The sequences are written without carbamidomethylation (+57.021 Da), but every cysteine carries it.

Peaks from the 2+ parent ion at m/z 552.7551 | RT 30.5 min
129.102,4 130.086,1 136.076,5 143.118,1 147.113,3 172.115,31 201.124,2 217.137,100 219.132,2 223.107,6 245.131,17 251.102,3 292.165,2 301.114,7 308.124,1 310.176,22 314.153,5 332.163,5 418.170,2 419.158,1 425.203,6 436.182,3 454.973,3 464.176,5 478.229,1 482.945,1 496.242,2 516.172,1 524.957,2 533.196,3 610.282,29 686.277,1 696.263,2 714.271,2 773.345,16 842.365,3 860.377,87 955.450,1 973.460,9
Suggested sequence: MISYGGADYK, very high
Mods: none | Elemental formula: C49H73N11O16S | Monoisotopic mass: 1103.4957 Da | Precursor mass error: -0.1 ppm | Matched intensity: 85% | Source protein: Programmed cell death 1 ligand 1 (CD274, Q9NZQ7) | Protein positions: 115-124 | Order not shown by the fragments: none
Matched peaks:
* 129.102 = y1-18
* 130.086 = y1-17
* 136.076 = imm Y
* 147.113 = y1
* 201.124 = IS internal
* 217.137 = a2
* 223.107 = SY-28 internal
* 245.131 = b2
* 251.102 = SY internal
* 292.165 = y2-18
* 301.114 = GGAD internal
* 308.124 = SYG internal
* 310.176 = y2
* 314.153 = b3-18
* 332.163 = b3
* 425.203 = y3
* 478.229 = y4-18
* 496.242 = y4
* 610.282 = y6
* 773.345 = y7
* 842.365 = y8-18
* 860.377 = y8
* 955.450 = y9-18
* 973.460 = y9

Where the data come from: Sample origin: Homo sapiens. The fragments were produced by HCD.